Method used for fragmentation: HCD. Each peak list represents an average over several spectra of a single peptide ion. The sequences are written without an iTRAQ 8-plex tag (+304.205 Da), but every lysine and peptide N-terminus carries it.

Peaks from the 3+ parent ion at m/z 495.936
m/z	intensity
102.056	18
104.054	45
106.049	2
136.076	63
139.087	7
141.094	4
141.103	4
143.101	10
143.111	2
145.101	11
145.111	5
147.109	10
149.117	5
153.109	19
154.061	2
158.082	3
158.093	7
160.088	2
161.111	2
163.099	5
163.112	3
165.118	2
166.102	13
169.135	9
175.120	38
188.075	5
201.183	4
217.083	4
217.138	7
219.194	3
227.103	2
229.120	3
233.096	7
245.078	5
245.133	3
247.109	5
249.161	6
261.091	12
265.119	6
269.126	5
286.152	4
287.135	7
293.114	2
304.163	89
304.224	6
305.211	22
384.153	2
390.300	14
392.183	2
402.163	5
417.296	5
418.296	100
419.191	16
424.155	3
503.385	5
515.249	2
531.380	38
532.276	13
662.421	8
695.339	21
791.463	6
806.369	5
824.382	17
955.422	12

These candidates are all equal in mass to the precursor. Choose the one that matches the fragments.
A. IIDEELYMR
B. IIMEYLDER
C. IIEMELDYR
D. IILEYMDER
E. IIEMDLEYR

B fits best. Series b and y, matched ions: 4 for A, 11 for B, 7 for C, 6 for D and 6 for E.

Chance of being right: 99%
Fragment matches: 102.06 imm E, 104.05 imm M, 136.08 imm Y, 158.09 y1-NH3, 175.12 y1, 217.08 int DE-CO, 217.14 int IM-CO, 229.12 int LD, 233.10 int ME-CO, 245.08 int DE, 245.13 int IM, 261.09 int ME, 265.12 int EY-CO, 286.15 y2-H2O, 287.14 y2-NH3, 293.11 int EY, 304.16 y2, 305.21 tag ion, 390.30 a1, 392.18 int YLD, 402.16 y3-NH3, 418.30 b1, 419.19 y3, 424.16 int MEY, 503.39 a2, 515.25 y4-NH3, 531.38 b2, 532.28 y4, 662.42 b3, 695.34 y5, 791.46 b4, 806.37 y6-H2O, 824.38 y6, 955.42 y7